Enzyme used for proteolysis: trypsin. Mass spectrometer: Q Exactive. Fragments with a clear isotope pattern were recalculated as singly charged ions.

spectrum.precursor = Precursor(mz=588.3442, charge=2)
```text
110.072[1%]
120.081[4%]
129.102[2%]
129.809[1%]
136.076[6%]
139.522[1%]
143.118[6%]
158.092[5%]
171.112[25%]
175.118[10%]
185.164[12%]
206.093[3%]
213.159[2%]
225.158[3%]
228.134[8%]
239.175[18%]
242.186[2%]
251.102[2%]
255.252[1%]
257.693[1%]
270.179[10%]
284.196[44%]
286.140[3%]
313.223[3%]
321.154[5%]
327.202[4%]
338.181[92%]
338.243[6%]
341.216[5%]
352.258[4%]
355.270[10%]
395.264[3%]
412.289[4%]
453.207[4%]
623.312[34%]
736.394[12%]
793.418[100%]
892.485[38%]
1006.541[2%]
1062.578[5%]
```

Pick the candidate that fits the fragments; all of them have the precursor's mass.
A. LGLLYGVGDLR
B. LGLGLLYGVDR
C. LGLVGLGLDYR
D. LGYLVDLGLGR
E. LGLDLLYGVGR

Candidate C. Matches among the b and y ions: 5 for A, 6 for B, 9 for C, 3 for D and 5 for E.

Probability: 0.99
Ion assignments:
136.076 imm(Y)
143.118 a2
158.092 y1-NH3
171.112 b2
175.118 y1
185.164 int. LV-CO
213.159 int. LV
228.134 int. GLG
270.179 int. GLV
284.196 b3
286.140 int. GLD
321.154 y2-NH3
327.202 int. GLVG
338.181 y2
341.216 int. GLGL
453.207 y3
623.312 y5
736.394 y6
793.418 y7
892.485 y8